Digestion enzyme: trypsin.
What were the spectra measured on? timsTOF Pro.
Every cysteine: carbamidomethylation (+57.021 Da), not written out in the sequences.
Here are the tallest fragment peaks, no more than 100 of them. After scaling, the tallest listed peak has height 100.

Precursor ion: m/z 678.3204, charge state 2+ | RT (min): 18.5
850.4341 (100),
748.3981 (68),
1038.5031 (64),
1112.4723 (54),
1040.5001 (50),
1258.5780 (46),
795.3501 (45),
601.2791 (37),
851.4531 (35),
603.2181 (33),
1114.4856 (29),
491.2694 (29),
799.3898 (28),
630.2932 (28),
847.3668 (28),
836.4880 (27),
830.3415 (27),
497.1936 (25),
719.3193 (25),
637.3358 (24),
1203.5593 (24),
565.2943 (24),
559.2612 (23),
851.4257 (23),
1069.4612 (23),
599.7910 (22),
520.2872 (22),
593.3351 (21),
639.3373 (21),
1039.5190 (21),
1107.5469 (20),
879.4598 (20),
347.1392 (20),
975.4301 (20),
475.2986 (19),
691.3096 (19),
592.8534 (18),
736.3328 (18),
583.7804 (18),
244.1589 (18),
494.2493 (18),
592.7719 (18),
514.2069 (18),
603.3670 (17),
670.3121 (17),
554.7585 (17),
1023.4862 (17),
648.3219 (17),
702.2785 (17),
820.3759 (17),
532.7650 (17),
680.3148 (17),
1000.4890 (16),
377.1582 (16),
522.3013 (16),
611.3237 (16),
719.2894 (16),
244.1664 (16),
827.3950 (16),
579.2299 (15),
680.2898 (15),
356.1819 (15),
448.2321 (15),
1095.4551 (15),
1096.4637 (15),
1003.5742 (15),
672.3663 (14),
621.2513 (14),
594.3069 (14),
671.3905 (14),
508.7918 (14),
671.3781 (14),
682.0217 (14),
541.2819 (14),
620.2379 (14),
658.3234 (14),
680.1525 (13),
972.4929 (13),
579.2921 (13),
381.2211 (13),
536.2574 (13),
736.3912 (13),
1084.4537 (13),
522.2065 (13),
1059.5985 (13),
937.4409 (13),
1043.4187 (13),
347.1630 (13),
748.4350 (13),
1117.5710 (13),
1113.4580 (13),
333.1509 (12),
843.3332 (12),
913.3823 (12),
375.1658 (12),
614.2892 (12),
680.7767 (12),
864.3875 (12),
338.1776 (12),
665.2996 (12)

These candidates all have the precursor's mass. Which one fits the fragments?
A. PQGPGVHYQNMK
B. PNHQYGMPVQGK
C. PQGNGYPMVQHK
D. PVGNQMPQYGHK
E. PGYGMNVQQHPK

E fits best.

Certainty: confident, 99%
Ions assigned: {"244.1664": "y2", "381.2211": "y3", "637.3358": "y5", "736.3912": "y6", "850.4341": "y7", "1038.5031": "y9", "601.2791": "y10(2+)", "1258.5780": "y11", "375.1658": "b4", "620.2379": "b6", "719.3193": "b7", "847.3668": "b8", "975.4301": "b9", "1112.4723": "b10", "491.2694": "y4-H2O", "592.7719": "y10-NH3(2+)", "603.2181": "b6-NH3", "702.2785": "b7-NH3", "830.3415": "b8-NH3", "1095.4551": "b10-NH3", "1096.4637": "b10-NH3 iso1"}